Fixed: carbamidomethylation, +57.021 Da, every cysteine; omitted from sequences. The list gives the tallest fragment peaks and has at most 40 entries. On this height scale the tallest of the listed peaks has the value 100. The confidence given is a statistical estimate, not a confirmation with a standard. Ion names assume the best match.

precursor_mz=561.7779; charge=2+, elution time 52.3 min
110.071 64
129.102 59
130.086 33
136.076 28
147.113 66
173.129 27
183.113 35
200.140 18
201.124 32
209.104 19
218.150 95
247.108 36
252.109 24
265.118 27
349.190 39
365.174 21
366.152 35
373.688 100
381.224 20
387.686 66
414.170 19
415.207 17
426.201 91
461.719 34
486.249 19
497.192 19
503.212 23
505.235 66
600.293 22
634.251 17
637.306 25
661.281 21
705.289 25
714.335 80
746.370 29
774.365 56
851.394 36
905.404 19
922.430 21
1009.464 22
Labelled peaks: H immonium 110.071 | y1-18 129.102 | y1-17 130.086 | y1 147.113 | a2 173.129 | b2-18 183.113 | y2-18 200.140 | b2 201.124 | AH internal 209.104 | y2 218.150 | HN internal 252.109 | y3 349.190 | HNN internal 366.152 | b7^2+ 387.686 | y7^2+ 426.201 | y8^2+ 461.719 | y4 486.249 | NNHM internal 497.192 | HNNH internal 503.212 | y9^2+ 505.235 | y5 600.293 | b6 637.306 | y6 714.335 | a7 746.370 | b7 774.365 | y7 851.394 | b8 905.404 | y8 922.430 | y9 1009.464
Candidates:
- LSAHNNHMAK (prob. 99%)
PTMs: none
Chemical formula: C46H75N17O14S
Monoisotopic mass: 1121.5400 Da
Cleavages seen: 9 of 9
Protein's organism: Homo sapiens
Neutral mass: 1121.541 Da

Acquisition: Organism: Homo sapiens. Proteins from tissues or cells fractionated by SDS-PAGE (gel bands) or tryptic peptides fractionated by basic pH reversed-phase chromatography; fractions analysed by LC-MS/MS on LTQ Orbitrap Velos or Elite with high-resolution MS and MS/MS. Sample details: clinical group: histologically normal; time: adult; material: urinary bladder; extract: basic reversed-phase peptide fractionation; method: basic reversed-phase fractionation, LTQ Orbitrap Elite; fraction: 06. The peptide ions were fragmented by HCD.